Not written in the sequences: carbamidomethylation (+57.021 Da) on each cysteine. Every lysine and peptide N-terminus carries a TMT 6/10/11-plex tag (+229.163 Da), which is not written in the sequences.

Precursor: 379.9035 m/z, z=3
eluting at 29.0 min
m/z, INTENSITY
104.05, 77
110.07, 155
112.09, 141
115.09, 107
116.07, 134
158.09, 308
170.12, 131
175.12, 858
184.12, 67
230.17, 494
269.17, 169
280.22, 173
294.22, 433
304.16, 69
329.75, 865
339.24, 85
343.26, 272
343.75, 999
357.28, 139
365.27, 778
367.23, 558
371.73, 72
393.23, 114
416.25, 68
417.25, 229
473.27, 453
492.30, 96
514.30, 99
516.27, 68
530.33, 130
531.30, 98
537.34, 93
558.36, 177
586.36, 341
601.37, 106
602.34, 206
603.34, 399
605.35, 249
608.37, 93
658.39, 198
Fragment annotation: 175.12 = y1 +R, 304.16 = y2 +E, 417.25 = y3 +L, 530.33 = y4 +L, 601.37 = y5 +A, 658.39 = y6 +G, 367.23 = b1 +H, 184.12 = b1^2, 537.34 = b3 +LG, 269.17 = b3^2, 608.37 = b4 +A, 158.09 = y1-NH3, 339.24 = a1, 110.07 = H immonium, 112.09 = R-NH3 immonium, 230.17 = tag ion
Candidate: HLGALLER [very high, 99%]
Explained intensity: 36%
Bond coverage: 7 of 7
Protein match: Dynein, axonemal, assembly factor 5 (Dnaaf5, A0ABK0LDA6)
Species: Rattus norvegicus
Measured neutral mass: 1136.689 Da

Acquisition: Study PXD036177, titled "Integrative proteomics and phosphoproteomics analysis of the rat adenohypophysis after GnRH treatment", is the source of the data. In terms of species, the sample is from Rattus norvegicus. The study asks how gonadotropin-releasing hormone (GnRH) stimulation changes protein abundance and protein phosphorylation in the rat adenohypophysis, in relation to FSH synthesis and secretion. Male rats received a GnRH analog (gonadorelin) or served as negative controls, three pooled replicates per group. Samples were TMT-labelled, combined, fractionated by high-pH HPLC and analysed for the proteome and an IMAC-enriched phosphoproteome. The digesting enzyme was trypsin. Instrument and fragmentation method: Q Exactive HF, HCD.